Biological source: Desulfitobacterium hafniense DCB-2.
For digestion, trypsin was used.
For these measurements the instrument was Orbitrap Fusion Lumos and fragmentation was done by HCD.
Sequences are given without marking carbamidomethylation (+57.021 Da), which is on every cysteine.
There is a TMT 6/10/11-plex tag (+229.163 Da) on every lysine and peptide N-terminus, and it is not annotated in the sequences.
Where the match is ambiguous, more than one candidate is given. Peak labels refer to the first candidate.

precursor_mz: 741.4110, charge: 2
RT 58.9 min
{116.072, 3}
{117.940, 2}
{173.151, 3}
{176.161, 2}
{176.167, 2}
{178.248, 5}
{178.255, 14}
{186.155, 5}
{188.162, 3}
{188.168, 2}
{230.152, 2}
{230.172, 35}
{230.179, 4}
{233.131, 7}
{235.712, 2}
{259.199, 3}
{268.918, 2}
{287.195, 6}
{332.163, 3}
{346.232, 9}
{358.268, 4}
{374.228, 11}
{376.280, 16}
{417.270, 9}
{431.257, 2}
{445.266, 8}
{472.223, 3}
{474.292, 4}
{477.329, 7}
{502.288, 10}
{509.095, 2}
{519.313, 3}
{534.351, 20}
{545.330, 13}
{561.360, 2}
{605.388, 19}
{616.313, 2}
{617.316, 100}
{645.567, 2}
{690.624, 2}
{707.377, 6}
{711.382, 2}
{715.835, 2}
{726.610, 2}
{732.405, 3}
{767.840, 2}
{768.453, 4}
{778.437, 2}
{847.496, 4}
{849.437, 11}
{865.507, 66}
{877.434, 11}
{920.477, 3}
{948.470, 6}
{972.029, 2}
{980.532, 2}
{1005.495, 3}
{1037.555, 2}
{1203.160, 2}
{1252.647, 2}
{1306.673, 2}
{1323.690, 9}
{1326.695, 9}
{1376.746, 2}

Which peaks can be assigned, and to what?
230.172,tag ion
259.199,a1
287.195,b1
332.163,int(PYA)
346.232,a2
358.268,y1-H2O
374.228,b2
376.280,y1
417.270,a3
445.266,b3
474.292,a4
477.329,y2
502.288,b4
534.351,y3
605.388,y4
617.316,b5
732.405,precursor-H2O(2+)
768.453,y5
847.496,y6-H2O
849.437,a7
865.507,y6
877.434,b7
920.477,a8
948.470,b8
980.532,y7
1005.495,b9
1037.555,y8

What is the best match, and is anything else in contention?
#1 GSAGN(deam)PYAGTK [99%]

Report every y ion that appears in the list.
y1, y2, y3, y4, y5, y6, y7 and y8.

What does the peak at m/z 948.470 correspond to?
At m/z 948.470: b8, corresponding to the first 8 residues (GSAGNPYA), charge 1+.